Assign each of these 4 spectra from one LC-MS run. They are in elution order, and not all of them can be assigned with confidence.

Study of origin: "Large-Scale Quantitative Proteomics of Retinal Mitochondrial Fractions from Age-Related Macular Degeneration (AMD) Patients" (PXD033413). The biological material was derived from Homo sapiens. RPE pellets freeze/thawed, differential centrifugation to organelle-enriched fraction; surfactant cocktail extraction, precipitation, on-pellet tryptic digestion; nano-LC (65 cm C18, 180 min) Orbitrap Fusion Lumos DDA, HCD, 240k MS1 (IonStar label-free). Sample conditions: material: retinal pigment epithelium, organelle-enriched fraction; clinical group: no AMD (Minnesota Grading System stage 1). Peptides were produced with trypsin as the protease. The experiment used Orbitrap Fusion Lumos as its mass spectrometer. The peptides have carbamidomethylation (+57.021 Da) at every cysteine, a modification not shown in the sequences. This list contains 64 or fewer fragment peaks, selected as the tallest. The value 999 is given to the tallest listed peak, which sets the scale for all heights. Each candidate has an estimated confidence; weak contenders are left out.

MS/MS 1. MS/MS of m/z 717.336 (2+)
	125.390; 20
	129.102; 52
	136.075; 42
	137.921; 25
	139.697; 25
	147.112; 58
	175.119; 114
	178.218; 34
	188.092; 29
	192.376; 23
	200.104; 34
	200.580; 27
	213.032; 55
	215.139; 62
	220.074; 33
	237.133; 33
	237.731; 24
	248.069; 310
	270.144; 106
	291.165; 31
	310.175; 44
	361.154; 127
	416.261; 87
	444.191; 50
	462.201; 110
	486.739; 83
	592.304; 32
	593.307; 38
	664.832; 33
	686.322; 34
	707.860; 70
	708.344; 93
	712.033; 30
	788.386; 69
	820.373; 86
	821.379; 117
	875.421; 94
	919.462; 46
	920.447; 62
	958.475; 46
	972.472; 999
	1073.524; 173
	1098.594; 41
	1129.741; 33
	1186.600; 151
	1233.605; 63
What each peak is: y1+ 175.119, int(LT) 215.139, a2+ 220.074, b2+ 248.069, b3+ 361.154, y3+ 416.261, b4-H2O+ 444.191, b4+ 462.201, y9++ 486.739, y7+ 788.386, y8+ 875.421, y9+ 972.472, y10+ 1073.524, y11+ 1186.600
Best candidate: SCLTPSGAEDLQR [very strong]
Taxon: Homo sapiens
Residues the ladder does not order: S1-C2, G7-D10, L11-Q12

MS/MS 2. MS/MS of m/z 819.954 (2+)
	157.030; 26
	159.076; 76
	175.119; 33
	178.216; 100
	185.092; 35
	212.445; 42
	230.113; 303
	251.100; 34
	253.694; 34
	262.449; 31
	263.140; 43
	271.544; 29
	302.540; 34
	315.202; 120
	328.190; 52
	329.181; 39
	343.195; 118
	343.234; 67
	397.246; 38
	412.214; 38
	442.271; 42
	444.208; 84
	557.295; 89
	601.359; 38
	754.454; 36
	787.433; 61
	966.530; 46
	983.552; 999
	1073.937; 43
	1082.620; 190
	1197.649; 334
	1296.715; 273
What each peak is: b2+ 159.076, y1+ 175.119, b3+ 230.113, a4+ 315.202, b4+ 343.195, b5+ 442.271, b6+ 557.295, y5+ 601.359, y7+ 787.433, y9-NH3+ 966.530, y9+ 983.552, y10+ 1082.620, y11+ 1197.649, y12+ 1296.715
Best candidate: TGAIVDVPVGEE[Methyl]LLGR [moderate]; else TGAIVDVPVGE[Methyl]ELLGR [very weak]
Positional isomers that this scan does not fully resolve.
Taxon: Homo sapiens

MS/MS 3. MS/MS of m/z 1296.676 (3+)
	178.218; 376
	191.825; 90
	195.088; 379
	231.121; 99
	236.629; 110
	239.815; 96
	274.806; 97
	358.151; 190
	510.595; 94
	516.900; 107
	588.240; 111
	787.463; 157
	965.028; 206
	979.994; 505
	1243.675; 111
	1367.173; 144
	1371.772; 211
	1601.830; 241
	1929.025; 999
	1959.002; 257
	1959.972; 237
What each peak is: no assignments
Best candidate: no peptide assigned

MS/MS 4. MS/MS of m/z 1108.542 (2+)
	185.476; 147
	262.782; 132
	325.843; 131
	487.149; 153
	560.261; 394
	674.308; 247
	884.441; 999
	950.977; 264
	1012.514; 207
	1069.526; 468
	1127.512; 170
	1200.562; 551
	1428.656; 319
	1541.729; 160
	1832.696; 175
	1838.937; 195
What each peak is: y4+ 560.261, y5+ 674.308, y7+ 884.441, y8+ 1012.514, y9+ 1069.526, y10+ 1200.562, y12+ 1428.656, y13+ 1541.729
Best candidate: VLAEDFLDIMGQPINPQCR [strong]
Taxon: Homo sapiens
Residues the ladder does not order: V1-F6, D8-I9, P13-I14, P16-R19